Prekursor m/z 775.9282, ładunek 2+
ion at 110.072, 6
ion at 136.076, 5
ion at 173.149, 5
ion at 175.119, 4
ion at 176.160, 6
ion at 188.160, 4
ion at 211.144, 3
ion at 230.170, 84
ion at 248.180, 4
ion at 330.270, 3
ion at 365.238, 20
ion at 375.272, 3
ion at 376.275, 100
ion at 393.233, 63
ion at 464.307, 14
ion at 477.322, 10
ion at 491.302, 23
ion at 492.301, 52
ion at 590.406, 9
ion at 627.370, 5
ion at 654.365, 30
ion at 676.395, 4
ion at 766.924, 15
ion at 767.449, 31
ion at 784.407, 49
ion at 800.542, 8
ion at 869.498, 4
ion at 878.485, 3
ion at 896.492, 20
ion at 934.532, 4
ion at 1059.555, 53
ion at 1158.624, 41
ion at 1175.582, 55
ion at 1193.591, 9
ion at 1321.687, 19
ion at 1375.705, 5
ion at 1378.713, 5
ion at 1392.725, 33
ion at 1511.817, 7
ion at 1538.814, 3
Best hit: (+229.16)-YVYELYDK(+229.16)
Estimated confidence: confident, 99%
Lower-ranked matches: none found
Calculated monoisotopic mass: 1549.8434 Da; Mass error: -1.0 ppm; Bonds covered: 7 of 7; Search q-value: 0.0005; Observed mass: 1549.842 Da
Annotation:
ion at 110.072, 6 <none>
ion at 136.076, 5 <immonium Y>
ion at 173.149, 5 <none>
ion at 175.119, 4 <none>
ion at 176.160, 6 <none>
ion at 188.160, 4 <none>
ion at 211.144, 3 <none>
ion at 230.170, 84 <whole tag>
ion at 248.180, 4 <none>
ion at 330.270, 3 <none>
ion at 365.238, 20 <a1+>
ion at 375.272, 3 <none>
ion at 376.275, 100 <y1+>
ion at 393.233, 63 <b1+>
ion at 464.307, 14 <a2+>
ion at 477.322, 10 <none>
ion at 491.302, 23 <y2+>
ion at 492.301, 52 <b2+>
ion at 590.406, 9 <none>
ion at 627.370, 5 <a3+>
ion at 654.365, 30 <y3+>
ion at 676.395, 4 <none>
ion at 766.924, 15 <p-H2O++>
ion at 767.449, 31 <y4+>
ion at 784.407, 49 <b4+>
ion at 800.542, 8 <none>
ion at 869.498, 4 <none>
ion at 878.485, 3 <y5-H2O+>
ion at 896.492, 20 <y5+>
ion at 934.532, 4 <none>
ion at 1059.555, 53 <y6+>
ion at 1158.624, 41 <y7+>
ion at 1175.582, 55 <b7+>
ion at 1193.591, 9 <none>
ion at 1321.687, 19 <none>
ion at 1375.705, 5 <none>
ion at 1378.713, 5 <none>
ion at 1392.725, 33 <none>
ion at 1511.817, 7 <none>
ion at 1538.814, 3 <none>

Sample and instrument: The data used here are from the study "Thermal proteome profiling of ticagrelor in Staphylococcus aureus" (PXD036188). Sample source (organism): Staphylococcus aureus. Sample details: tmt mix: ticagrelor doses and temperatures (2D thermal proteome profiling). Proteins were cut into peptides with trypsin. The data come from Q Exactive.